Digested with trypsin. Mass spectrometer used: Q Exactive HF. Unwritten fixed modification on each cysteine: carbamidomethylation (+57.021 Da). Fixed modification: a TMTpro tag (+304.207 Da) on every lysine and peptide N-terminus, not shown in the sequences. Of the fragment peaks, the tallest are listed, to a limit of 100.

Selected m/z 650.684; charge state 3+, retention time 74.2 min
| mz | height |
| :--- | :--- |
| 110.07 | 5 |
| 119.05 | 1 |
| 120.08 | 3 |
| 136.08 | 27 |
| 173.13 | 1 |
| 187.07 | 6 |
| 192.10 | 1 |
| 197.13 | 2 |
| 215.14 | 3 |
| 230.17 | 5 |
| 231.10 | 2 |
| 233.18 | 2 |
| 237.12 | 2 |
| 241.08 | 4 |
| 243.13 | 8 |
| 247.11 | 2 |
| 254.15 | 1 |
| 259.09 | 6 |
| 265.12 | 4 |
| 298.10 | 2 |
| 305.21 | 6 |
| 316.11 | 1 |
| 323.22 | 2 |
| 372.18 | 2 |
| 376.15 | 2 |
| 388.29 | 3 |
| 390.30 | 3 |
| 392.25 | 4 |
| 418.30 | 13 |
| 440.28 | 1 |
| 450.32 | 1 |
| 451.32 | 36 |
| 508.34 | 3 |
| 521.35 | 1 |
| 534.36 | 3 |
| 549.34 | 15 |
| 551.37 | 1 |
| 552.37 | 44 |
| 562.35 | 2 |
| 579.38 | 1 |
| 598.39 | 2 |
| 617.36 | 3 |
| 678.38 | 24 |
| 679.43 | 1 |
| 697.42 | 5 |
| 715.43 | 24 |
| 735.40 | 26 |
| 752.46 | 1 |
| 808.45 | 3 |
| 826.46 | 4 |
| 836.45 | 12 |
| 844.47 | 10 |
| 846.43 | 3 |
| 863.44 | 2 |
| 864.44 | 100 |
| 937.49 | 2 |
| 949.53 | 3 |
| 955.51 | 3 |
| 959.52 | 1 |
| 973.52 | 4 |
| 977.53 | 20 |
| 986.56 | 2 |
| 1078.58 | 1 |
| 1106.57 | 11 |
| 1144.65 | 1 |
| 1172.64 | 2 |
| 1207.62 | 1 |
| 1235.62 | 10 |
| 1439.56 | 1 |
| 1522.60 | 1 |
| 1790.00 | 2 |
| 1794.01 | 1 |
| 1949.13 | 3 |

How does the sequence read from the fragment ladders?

Precursor: m/z 650.684; charge: 3+; neutral mass: 1949.030 Da.

Reading the y ions from the C-terminus, with water plus a proton (19.018) as the start:
y1 451.32: +432.30 = K(+304.21)
y2 552.37: +101.05 = T
y3 715.43: +163.06 = Y
y4 844.47: +129.04 = E
y5 973.52: +129.05 = E
How far from the last y ion to MH+? 976.52 = a gap of unknown composition

b series read N-terminus first; origin at a proton (1.007):
b1 418.30: +417.29 = L/I with the terminal +304.21
b2 549.34: +131.04 = M
b3 678.38: +129.04 = E
b4 735.40: +57.02 = G
b5 864.44: +129.04 = E
b6 977.53: +113.09 = L/I
b7 1106.57: +129.04 = E
b8 1235.62: +129.05 = E
From: last b ion; to: whole peptide (MH+ - H2O); difference: 696.41 = a gap of unknown composition

Match = LMEGELEEYTK, mass (calc.) = 1949.031 Da. Note that the steps do not separate L from I.

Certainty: high, 99%
Fragment matches: imm. Y at 136.08 | internal EG at 187.07 | internal EL-CO at 215.14 | internal EE-CO at 231.10 | internal YT-CO at 237.12 | internal EE-H2O at 241.08 | internal EL at 243.13 | internal YT-H2O at 247.11 | internal EE at 259.09 | internal YT at 265.12 | internal EGE-H2O at 298.10 | whole tag at 305.21 | internal EGE at 316.11 | internal ELE at 372.18 | a1 at 390.30 | b1 at 418.30 | y1 at 451.32 | a2 at 521.35 | y2-H2O at 534.36 | b2 at 549.34 | y2 at 552.37 | b3 at 678.38 | y3-H2O at 697.42 | y3 at 715.43 | b4 at 735.40 | y4-H2O at 826.46 | a5 at 836.45 | y4 at 844.47 | b5-H2O at 846.43 | b5 at 864.44 | a6 at 949.53 | y5-H2O at 955.51 | b6-H2O at 959.52 | y5 at 973.52 | b6 at 977.53 | a7 at 1078.58 | b7 at 1106.57 | a8 at 1207.62 | b8 at 1235.62